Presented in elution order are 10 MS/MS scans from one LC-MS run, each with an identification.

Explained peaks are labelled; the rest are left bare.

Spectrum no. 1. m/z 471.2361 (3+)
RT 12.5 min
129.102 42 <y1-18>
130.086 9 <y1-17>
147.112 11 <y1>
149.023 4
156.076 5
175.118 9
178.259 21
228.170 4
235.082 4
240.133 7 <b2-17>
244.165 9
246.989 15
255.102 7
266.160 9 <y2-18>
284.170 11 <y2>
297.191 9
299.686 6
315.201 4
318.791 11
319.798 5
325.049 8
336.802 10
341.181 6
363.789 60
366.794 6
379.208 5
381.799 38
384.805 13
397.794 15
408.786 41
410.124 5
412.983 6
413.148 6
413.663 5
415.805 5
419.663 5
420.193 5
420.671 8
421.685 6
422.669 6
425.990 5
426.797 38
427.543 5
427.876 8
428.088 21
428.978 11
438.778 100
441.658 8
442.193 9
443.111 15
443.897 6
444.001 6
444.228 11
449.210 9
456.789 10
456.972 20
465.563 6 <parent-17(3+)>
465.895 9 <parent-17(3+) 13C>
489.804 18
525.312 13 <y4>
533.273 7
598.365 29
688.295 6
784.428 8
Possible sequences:
1) QKHM(ox)C(cam)SVLQHK | 0.90
Bonds covered: 3 of 10

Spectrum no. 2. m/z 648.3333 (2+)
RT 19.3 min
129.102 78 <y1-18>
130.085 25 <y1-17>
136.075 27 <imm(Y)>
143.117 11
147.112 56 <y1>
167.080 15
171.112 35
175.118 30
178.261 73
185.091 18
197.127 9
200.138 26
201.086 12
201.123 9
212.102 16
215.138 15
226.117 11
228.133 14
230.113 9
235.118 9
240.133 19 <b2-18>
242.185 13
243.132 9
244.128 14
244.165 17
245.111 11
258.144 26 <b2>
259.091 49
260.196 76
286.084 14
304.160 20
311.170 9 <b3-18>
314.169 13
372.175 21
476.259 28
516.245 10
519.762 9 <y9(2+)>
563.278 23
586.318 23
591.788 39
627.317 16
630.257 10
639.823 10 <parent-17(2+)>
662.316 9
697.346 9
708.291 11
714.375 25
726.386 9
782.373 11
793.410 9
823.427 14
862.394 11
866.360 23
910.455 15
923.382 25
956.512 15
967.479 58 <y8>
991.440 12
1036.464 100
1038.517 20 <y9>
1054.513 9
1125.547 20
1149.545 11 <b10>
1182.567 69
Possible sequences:
1) KEAYGDISERK | 0.90
Bonds covered: 3 of 10

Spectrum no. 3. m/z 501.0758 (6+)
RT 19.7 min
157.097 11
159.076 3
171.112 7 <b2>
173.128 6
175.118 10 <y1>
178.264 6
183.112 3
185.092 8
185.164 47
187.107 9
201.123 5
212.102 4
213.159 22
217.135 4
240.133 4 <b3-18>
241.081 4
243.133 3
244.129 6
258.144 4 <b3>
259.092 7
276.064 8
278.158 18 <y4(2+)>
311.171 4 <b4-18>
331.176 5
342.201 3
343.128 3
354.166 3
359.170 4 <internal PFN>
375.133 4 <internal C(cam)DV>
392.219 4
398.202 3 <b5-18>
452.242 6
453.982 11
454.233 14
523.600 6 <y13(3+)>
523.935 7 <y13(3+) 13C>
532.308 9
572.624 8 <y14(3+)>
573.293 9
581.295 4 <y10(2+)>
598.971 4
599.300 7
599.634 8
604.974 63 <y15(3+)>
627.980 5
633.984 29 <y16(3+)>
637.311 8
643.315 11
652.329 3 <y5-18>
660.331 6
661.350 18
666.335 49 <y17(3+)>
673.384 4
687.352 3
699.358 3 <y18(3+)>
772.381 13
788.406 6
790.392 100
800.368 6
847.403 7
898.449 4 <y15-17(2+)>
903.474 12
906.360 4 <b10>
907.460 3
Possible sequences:
1) VASASAGSC(cam)DVPSPFNHRPGSHLDSHRR | 0.90
Bonds covered: 11 of 27

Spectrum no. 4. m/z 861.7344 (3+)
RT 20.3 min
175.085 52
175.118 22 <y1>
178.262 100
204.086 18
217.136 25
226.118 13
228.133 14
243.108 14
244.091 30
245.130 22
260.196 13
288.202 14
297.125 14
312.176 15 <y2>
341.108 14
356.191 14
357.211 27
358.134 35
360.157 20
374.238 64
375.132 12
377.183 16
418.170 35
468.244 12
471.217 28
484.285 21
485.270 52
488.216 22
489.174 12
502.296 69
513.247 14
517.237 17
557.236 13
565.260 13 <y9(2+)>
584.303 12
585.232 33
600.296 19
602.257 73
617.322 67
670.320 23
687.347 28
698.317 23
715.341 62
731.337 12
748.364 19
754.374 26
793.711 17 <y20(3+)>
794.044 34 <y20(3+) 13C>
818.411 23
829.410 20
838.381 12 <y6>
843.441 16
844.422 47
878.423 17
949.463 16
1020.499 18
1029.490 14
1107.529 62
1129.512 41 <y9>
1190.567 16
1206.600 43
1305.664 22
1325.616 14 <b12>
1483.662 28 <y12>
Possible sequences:
1) GM(ox)PPQSVVC(cam)KPQEPGHFYSEHR | 0.90
Bonds covered: 7 of 21

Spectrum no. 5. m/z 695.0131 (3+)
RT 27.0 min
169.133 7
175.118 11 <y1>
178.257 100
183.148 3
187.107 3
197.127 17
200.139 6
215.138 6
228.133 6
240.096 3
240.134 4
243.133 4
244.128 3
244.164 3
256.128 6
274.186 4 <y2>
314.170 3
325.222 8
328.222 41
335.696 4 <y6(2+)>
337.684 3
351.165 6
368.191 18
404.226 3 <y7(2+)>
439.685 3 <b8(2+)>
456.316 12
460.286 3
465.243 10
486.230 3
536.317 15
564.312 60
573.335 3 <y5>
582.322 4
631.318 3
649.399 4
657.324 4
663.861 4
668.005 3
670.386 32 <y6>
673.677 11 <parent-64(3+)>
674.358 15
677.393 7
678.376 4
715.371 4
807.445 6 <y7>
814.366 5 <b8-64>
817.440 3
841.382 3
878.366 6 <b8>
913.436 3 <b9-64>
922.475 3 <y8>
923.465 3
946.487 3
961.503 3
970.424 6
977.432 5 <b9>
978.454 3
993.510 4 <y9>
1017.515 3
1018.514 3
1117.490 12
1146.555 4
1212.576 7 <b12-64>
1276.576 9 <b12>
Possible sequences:
1) SGDRSM(ox)VEVLADHPGELVR | 0.99
Bonds covered: 9 of 18

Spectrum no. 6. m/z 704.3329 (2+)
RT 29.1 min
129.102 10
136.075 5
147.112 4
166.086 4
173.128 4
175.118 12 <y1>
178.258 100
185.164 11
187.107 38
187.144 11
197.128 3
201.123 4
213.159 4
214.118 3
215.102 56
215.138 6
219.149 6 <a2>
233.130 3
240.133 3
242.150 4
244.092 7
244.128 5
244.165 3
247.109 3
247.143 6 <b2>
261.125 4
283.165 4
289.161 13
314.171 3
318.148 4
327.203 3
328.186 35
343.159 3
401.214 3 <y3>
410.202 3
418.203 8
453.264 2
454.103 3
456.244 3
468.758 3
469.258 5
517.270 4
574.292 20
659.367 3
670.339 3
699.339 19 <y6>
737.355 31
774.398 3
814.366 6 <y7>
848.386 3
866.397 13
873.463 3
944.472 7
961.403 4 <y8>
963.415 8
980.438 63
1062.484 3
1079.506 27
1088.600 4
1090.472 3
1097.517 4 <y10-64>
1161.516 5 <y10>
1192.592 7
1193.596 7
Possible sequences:
1) VFSLM(ox)DPNSPER | 0.90
Bonds covered: 6 of 11

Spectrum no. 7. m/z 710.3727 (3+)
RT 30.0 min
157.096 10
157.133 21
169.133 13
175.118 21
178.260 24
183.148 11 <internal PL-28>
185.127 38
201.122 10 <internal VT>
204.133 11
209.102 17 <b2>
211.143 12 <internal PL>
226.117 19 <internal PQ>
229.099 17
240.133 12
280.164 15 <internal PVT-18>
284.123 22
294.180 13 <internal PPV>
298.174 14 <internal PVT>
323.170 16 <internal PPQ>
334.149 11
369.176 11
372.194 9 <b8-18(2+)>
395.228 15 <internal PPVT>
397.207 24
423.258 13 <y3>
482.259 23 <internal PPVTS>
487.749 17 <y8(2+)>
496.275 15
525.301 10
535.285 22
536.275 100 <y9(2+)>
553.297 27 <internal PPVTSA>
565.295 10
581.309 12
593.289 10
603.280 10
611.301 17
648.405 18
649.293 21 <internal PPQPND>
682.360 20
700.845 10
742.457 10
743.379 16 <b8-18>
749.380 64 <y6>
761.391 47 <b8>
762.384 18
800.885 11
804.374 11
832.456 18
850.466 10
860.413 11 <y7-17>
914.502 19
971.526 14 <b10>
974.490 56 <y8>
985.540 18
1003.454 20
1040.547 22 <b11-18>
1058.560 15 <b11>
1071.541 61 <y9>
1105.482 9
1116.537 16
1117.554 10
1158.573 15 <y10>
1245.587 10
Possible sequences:
1) AHPPVTSAPLSPPQPNDLYK | 0.90
Bonds covered: 7 of 19

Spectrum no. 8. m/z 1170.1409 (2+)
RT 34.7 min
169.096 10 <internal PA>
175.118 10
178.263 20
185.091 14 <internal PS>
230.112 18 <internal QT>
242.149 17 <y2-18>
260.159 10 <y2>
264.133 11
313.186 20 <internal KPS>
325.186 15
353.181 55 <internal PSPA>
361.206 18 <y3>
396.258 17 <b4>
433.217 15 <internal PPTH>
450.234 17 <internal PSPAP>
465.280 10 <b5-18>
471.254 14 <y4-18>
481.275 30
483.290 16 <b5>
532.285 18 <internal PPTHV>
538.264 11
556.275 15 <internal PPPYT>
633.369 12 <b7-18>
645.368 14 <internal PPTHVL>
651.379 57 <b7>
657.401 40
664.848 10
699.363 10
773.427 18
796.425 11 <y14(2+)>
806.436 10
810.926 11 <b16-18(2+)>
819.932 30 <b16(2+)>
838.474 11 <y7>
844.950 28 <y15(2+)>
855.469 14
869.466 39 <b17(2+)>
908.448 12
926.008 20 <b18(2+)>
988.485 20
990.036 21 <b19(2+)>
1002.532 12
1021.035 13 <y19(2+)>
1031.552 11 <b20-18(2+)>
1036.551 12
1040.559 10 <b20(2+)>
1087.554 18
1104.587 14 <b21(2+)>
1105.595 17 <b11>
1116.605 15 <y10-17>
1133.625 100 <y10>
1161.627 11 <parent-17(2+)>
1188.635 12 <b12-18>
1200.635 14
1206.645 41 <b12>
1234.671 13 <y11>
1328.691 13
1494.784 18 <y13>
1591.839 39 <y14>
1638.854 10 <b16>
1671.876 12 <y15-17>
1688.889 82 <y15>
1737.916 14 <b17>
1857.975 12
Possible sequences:
1) GIKPSPAPPPYTPPTHVLQTQI | 0.99
Bonds covered: 15 of 21

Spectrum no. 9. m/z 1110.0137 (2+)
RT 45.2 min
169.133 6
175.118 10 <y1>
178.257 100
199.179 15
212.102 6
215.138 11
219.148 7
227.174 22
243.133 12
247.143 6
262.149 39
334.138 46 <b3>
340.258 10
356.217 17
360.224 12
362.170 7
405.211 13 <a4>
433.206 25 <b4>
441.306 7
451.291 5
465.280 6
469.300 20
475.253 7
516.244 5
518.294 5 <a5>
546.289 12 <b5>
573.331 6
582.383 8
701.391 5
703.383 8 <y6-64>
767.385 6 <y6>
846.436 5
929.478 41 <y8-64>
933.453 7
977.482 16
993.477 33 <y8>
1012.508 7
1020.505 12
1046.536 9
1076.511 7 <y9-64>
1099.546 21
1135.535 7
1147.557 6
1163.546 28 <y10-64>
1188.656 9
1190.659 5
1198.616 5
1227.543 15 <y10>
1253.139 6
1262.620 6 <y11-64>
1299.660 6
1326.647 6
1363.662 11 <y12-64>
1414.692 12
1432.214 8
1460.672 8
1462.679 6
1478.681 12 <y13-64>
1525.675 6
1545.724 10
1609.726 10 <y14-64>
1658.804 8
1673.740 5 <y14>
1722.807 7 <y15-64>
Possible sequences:
1) ADFVLMDTVSM(ox)PEFM(ox)ANLR | 0.90
Bonds covered: 7 of 18

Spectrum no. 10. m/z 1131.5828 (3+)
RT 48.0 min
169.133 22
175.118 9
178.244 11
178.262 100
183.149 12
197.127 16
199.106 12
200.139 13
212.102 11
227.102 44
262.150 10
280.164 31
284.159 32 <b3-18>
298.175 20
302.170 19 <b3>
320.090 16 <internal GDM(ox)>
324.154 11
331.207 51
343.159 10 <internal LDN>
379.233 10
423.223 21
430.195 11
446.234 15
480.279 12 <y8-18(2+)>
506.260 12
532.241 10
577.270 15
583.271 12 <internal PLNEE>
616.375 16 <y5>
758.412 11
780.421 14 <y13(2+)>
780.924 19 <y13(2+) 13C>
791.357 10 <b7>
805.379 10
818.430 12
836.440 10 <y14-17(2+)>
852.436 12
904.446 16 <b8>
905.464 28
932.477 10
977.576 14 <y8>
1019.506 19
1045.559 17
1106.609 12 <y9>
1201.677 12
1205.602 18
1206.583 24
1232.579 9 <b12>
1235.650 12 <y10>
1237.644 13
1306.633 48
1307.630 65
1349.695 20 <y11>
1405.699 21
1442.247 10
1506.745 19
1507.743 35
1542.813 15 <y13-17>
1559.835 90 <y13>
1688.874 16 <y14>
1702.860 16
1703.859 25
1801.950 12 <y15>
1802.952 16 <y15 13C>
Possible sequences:
1) TSLLDNM(ox)IGVGDM(ox)VLLEPLNEETFINNLKK | 0.90
Bonds covered: 12 of 29

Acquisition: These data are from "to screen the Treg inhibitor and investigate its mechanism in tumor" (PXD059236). Material from Homo sapiens was analysed. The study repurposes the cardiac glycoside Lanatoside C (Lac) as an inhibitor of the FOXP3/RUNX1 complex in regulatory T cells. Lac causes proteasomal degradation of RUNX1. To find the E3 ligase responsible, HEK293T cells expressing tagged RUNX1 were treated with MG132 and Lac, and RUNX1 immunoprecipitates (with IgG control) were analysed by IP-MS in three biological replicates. The sample: strain: HEK293T expressing RUNX1-Clu-Myc; genotype: overexpression of RUNX1-Clu-Myc; treatment: MG132 then Lanatoside C; dose: MG132 5 µM; time: MG132 1 h, then Lanatoside C 6 h. Digest: trypsin. Note that the data were acquired on Orbitrap Fusion Lumos with HCD fragmentation.